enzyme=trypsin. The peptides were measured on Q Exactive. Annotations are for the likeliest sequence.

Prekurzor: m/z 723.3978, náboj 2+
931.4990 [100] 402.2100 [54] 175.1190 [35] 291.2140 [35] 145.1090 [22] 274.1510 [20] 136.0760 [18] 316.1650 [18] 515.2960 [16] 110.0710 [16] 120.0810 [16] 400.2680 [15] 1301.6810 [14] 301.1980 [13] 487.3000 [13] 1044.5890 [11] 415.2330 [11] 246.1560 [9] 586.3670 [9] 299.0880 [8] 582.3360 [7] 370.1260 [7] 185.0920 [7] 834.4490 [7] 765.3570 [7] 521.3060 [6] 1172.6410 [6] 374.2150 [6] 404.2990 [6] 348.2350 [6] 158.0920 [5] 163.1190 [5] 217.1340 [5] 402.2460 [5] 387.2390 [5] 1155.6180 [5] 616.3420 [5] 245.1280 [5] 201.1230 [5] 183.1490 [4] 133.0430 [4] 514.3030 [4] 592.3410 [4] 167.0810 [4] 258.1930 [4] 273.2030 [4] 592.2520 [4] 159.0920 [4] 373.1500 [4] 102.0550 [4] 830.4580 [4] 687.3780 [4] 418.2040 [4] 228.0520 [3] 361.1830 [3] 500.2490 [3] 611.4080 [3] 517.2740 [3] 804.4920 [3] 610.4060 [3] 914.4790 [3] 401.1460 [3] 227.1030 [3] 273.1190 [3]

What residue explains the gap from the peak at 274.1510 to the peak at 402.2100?
The spacing of 128.0590 matches glutamine (Q), whose residue mass is 128.0586.

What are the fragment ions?
175.1190 y1 +R | 361.1830 y3 +AD | 418.2040 y4 +G | 517.2740 y5 +V | 616.3420 y6 +V | 687.3780 y7 +A | 834.4490 y8 +F | 931.4990 y9 +P | 1044.5890 y10 +I | 1172.6410 y11 +Q | 274.1510 b1 +(itraq4)-E | 402.2100 b2 +Q | 515.2960 b3 +I | 830.4580 b6 +PFA | 158.0920 y1-NH3 | 273.1190 y2-NH3 | 500.2490 y5-NH3 | 914.4790 y9-NH3 | 1155.6180 y11-NH3 | 246.1560 a1 | 374.2150 a2 | 487.3000 a3 | 217.1340 int PF-CO | 245.1280 int PF | 316.1650 int PFA | 415.2330 int PFAV | 514.3030 int PFAVV | 102.0550 imm E | 120.0810 imm F | 145.1090 cleaved tag

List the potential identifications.
(itraq4)-EQIPFAVVGADR
Conf.: firm, 99%